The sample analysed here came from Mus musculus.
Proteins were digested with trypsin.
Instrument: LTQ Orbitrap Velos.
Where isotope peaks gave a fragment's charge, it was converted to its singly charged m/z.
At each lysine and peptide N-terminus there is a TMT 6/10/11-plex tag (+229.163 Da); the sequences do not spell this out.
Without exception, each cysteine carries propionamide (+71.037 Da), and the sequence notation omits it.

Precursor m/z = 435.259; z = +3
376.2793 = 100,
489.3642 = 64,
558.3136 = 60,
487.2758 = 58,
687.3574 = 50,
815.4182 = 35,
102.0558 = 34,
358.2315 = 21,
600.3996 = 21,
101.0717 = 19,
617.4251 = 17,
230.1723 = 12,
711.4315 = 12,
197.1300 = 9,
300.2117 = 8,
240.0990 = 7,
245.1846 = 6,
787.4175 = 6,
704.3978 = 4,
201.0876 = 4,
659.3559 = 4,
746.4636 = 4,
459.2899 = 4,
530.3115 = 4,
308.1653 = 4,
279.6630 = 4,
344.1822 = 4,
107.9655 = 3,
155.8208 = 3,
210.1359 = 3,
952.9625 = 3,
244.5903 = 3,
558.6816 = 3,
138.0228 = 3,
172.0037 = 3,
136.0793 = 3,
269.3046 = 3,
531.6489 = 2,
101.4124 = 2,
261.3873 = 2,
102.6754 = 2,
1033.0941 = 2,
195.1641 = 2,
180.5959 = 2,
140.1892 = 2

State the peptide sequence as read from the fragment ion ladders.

The uncharged mass of the precursor at m/z 435.259 (3+) is 1302.755 Da.

For the y series, read from the C-terminus and start from water plus a proton (19.018):
y1 376.2793: +357.2615 = K(+229.16)
y2 489.3642: +113.0849 = L/I
y3 617.4251: +128.0609 = Q
y4 746.4636: +129.0385 = E
Step from the last y ion to MH+: 557.30 = an open gap

We read the b series from the N-terminus, starting from a proton (1.007):
b1 358.2315: +357.2242 = Q with the terminal +229.16
b2 487.2758: +129.0443 = E
b3 558.3136: +71.0378 = A
b4 687.3574: +129.0438 = E
b5 815.4182: +128.0608 = Q
Last b ion to MH+ minus water: 470.33 = maybe K(+229.16) + L/I; order not shown

The match is QEAEQLK (calculated mass 1302.755 Da). The steps do not tell L from I, so the letters chosen there are not shown by the ladders.

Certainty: 99%
Fragment assignments: {"101.0717": "Imm-Q", "102.0558": "Imm-E", "201.0876": "int EA", "230.1723": "intact tag", "245.1846": "y2^2", "358.2315": "b1", "376.2793": "y1", "487.2758": "b2", "489.3642": "y2", "558.3136": "b3", "600.3996": "y3-NH3", "617.4251": "y3", "687.3574": "b4", "746.4636": "y4", "787.4175": "a5", "815.4182": "b5"}